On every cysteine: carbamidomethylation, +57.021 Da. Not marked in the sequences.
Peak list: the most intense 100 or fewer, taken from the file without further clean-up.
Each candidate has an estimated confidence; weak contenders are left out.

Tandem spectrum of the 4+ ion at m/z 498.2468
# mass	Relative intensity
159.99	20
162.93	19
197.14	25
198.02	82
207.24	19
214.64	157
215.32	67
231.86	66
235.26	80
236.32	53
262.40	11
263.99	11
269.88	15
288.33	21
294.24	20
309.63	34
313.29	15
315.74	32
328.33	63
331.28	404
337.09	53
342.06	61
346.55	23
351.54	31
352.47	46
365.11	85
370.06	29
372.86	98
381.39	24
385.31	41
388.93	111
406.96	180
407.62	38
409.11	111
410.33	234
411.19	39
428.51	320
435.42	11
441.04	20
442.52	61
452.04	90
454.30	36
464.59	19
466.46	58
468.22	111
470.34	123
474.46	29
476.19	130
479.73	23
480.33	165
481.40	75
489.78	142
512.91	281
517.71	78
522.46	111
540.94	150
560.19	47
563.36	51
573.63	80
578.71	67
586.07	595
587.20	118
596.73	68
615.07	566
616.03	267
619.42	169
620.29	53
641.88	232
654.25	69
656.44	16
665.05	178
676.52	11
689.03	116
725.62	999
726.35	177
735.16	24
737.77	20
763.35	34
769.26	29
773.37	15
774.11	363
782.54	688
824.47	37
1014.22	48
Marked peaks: 214.64 -> y4++, 235.26 -> b2+, 331.28 -> y3+, 410.33 -> y4-H2O+, 411.19 -> y4-H2O+ iso1, 428.51 -> y4+ or y12+++, 615.07 -> y17+++, 641.88 -> y12++, 725.62 -> b13++
Matches:
1. FSN[+0.9840]DKDLTGHFADLPVGR [0.75]
Neutral mass: 1988.958 Da

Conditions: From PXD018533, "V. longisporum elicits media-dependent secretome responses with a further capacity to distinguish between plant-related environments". The sample derives from Verticillium longisporum. Experimental condition: strain: Vl43; material: culture supernatant (exoproteome); medium: simulated xylem medium; time: 4 days in test medium after 4 days pre-culture. Proteolysis: trypsin. Instrument = LTQ Orbitrap Velos; fragmentation = CID. The fragment scans are low resolution (about ±0.5 m/z).